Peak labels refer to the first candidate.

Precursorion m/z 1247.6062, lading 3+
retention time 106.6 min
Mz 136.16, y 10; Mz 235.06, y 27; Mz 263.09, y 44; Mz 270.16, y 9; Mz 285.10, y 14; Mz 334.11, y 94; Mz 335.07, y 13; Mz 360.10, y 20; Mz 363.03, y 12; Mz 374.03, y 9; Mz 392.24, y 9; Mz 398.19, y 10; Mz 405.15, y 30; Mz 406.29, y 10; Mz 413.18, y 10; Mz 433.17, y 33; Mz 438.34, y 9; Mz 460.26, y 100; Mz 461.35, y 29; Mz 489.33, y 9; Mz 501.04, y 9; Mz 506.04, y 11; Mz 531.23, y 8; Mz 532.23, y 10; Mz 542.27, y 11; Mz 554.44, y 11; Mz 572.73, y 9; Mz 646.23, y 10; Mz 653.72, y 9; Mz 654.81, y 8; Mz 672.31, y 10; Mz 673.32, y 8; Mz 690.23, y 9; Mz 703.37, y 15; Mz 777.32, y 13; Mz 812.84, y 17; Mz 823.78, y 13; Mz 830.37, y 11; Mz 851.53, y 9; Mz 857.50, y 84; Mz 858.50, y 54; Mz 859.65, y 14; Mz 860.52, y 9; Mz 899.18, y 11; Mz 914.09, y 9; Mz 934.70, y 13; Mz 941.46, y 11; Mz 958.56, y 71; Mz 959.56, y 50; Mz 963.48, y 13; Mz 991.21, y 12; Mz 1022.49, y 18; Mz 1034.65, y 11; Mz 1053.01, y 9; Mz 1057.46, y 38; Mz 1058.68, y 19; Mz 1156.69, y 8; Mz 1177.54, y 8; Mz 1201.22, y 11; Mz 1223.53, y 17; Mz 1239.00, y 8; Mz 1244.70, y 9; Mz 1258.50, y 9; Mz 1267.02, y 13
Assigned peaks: 363.03 y3 | 460.26 y4 | 531.23 y5 | 857.50 y8 | 958.56 y9 | 1057.46 y10 | 823.78 y17^2 | 263.09 b2 | 334.11 b3 | 433.17 b4 | 235.06 a2 | 461.35 y4 M+1 | 858.50 y8 M+1 | 959.56 y9 M+1
Best match: YVAVPFDQLAWNFEDVSLTGGTSSVVTPDNAPSEK (prob. 90%)
Precursor error: +2.0 ppm | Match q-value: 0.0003 | Order taken from the database: Y1-V2, P5-L18, T19-V25, P28-N30, S33-K35

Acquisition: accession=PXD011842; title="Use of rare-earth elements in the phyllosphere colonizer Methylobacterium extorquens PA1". Material from Methylorubrum extorquens PA1 was analysed. Experimental condition: strain: PA1; material: bacterial cells. Protease: trypsin. MS/MS on Orbitrap Fusion, fragmentation by HCD. Fragment tolerance: 0.5 m/z.